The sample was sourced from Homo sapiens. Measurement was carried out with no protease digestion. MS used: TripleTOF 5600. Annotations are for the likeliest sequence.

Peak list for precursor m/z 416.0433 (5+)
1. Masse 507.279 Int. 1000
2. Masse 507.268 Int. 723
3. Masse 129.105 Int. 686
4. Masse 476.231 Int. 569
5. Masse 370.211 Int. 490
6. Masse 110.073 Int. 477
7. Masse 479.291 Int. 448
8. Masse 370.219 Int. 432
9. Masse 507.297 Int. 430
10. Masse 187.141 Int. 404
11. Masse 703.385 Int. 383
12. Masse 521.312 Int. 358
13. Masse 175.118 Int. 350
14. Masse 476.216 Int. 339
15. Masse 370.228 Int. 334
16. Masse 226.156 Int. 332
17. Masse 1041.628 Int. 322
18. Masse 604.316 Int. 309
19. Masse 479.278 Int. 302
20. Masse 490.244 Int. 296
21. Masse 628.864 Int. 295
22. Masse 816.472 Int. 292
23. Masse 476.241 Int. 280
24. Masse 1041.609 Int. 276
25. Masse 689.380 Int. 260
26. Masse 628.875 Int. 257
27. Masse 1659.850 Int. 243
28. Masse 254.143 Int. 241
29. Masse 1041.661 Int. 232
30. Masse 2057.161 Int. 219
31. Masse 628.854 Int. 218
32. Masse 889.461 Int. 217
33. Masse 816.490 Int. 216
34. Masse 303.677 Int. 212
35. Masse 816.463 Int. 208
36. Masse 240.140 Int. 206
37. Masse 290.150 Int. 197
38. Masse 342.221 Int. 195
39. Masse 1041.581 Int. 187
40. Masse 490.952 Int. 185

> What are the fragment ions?
175.12: y1 +R
290.15: y2 +D
476.23: y3 +W
604.32: y4 +K
703.39: y5 +V
816.47: y6 +I
1041.63: y8 +PK
521.31: y8++
628.86: y10++ +SQ
490.95: y12+++ +TL
370.22: b3 +RVN
507.28: b4 +H
254.14: b4++
303.68: b5++ +V
490.24: b4-NH3
689.38: b6-H2O
342.22: a3
226.16: int(PK)
110.07: imm. H

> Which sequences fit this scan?
#1 RVNHVTLSQPKIVKWDR - very high